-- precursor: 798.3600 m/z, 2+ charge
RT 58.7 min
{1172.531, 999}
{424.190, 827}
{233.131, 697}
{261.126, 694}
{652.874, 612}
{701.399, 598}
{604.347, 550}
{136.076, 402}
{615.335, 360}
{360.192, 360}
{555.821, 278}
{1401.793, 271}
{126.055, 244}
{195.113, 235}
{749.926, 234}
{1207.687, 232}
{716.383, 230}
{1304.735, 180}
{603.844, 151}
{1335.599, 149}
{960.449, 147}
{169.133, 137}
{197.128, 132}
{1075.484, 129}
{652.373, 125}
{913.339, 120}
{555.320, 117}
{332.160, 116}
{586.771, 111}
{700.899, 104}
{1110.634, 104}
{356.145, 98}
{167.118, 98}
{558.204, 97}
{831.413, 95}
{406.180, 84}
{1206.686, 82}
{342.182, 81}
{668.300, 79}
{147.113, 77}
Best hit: M[+15.9949]LYPDEDTPEEIK
Estimated probability: 0.99
Competing matches: n/a
Modified residues: oxidation on M1 | Monoisotopic mass: 1594.7073 Da | Intensity explained: 55% | Species: Trichoplusia ni | Neutral mass: 1594.705 Da
Explained peaks:
- 136.076: immonium Y
- 147.113: y1
- 197.128: b2-CH4SO
- 233.131: a2
- 261.126: b2
- 356.145: internal PEE
- 360.192: b3-CH4SO
- 406.180: b3-H2O
- 424.190: b3
- 558.204: internal PDEDT
- 586.771: y10^2
- 615.335: y5
- 668.300: y11^2
- 716.383: y6
- 831.413: y7
- 960.449: y8
- 1075.484: y9
- 1172.531: y10
- 1335.599: y11

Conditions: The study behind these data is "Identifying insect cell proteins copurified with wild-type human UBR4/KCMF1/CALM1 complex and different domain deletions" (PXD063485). The origin of the sample is Trichoplusia ni. The sample: strain: High Five cells; material: purified recombinant human UBR4/KCMF1/CALM1 complex with copurified insect proteins; extract: HisTrap affinity and size-exclusion purification. Enzyme used for proteolysis: trypsin. Acquisition: HCD on Orbitrap Exploris 480.